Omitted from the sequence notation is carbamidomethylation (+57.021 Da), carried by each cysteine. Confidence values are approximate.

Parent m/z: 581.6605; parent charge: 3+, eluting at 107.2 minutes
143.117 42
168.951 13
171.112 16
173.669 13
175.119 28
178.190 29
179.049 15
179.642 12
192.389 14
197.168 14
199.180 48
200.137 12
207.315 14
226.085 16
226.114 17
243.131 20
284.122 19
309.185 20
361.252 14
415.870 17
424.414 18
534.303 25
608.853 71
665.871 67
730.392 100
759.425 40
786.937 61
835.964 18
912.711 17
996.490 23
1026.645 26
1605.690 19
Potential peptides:
- GLIENPALLRWAYAR (prob. 0.90)
Mods: none | Molecular formula: C81H127N23O20 | Calculated mass: 1741.9628 Da | Bond coverage: 5 of 14 | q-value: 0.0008 | Neutral mass: 1741.960 Da | Order taken from the database: G1-L2, P6-A14
Peak assignments:
143.117 42 a2
168.951 13 none
171.112 16 b2
173.669 13 none
175.119 28 y1
178.190 29 none
179.049 15 none
179.642 12 none
192.389 14 none
197.168 14 none
199.180 48 none
200.137 12 none
207.315 14 none
226.085 16 none
226.114 17 none
243.131 20 internal-IE
284.122 19 none
309.185 20 none
361.252 14 none
415.870 17 none
424.414 18 none
534.303 25 none
608.853 71 y10(2+)
665.871 67 y11(2+)
730.392 100 y12(2+)
759.425 40 none
786.937 61 y13(2+)
835.964 18 none
912.711 17 none
996.490 23 none
1026.645 26 none
1605.690 19 none

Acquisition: Sample origin: Homo sapiens. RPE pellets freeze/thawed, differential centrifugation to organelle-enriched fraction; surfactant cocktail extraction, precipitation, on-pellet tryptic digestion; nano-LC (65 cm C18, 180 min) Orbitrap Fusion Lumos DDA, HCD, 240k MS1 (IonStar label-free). The sample: material: retinal pigment epithelium, organelle-enriched fraction; clinical group: no AMD (Minnesota Grading System stage 1). Proteolytic enzyme: trypsin. The experiment used Orbitrap Fusion Lumos as its mass spectrometer.